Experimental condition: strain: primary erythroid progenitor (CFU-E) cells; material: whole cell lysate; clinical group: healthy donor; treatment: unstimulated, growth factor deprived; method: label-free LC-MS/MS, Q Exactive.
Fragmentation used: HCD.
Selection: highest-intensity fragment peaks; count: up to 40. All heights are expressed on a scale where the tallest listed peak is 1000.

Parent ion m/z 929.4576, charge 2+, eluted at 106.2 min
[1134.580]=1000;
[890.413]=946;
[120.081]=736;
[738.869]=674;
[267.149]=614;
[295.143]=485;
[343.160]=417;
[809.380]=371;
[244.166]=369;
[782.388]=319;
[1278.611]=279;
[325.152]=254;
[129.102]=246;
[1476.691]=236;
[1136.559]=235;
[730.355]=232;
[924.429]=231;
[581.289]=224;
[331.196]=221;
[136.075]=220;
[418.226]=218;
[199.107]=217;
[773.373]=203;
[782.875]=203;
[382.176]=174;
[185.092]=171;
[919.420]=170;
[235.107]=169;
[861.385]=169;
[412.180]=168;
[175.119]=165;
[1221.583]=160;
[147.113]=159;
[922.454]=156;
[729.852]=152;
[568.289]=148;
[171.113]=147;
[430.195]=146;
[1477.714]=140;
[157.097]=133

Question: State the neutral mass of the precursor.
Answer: Multiplying (m/z − 1.00728) by 2 gives a neutral mass of 1856.901 Da.

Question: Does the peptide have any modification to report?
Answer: None.

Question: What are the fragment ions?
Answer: 147.113 [y1]; 244.166 [y2]; 331.196 [y3]; 418.226 [y4]; 581.289 [y5]; 924.429 [y9]; 1134.580 [y11]; 1278.611 [y13]; 738.869 [y15^2]; 782.388 [y16^2]; 295.143 [b2]; 382.176 [b3]; 129.102 [y1-18]; 729.852 [y15-18^2]; 730.355 [y15-17^2]; 773.373 [y16-18^2]; 267.149 [a2]; 157.097 [internal SP-28]; 171.113 [internal PT-28]; 185.092 [internal SP]; 199.107 [internal PT]; 235.107 [internal FS]; 343.160 [internal SPTG]; 120.081 [imm F]; 136.075 [imm Y]

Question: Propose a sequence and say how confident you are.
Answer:
  FFSPTGSPLNSAAYSSPK (99%)

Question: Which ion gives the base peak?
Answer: The peak at m/z 1134.580 comes from y11, that is, the last 11 residues (PLNSAAYSSPK), charge 1+.

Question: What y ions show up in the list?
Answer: y1, y2, y3, y4, y5, y9, y11, y13, y15 and y16.